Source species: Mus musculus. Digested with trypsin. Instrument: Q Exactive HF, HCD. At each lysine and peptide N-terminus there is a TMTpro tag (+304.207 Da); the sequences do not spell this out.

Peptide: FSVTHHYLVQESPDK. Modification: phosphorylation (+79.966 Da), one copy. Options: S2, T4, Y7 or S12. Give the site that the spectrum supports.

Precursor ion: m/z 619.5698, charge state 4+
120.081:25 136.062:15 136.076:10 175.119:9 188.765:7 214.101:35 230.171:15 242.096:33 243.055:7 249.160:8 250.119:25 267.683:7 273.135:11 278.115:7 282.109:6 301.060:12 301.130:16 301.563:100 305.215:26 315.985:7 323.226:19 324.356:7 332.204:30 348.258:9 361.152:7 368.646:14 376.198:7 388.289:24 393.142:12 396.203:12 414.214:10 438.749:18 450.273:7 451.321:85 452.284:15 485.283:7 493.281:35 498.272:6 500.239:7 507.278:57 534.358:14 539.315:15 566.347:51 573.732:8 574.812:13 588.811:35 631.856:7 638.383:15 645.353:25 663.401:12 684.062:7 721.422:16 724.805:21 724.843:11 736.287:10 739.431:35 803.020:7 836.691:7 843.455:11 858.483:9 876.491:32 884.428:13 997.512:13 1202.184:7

Fits S12, not Y7: b7(2+) at 588.811 and b8(2+) at 645.353. Checked against b7(2+) at 588.811, b4 at 739.431 and b5 at 876.491: S12 fits, no fit for T4. S12, not S2, is consistent with b7(2+) at 588.811, b4 at 739.431 and b5 at 876.491. The modification is placed on S12, which gives FSVTHHYLVQES[+79.9663]PDK.

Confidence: 99%
Labelled peaks:
ion	m/z
y1	451.321
y2	566.347
y3	663.401
y3(2+)	332.204
b1	452.284
b2	539.315
b3	638.383
b4	739.431
b5	876.491
b5(2+)	438.749
b6(2+)	507.278
b7(2+)	588.811
b8(2+)	645.353
b4-H2O	721.422
b5-H2O	858.483
b6-H2O(2+)	498.272
int. HY-CO	273.135
int. HY	301.130
int. HYL	414.214
imm. F	120.081
imm. Y	136.076
intact tag	305.215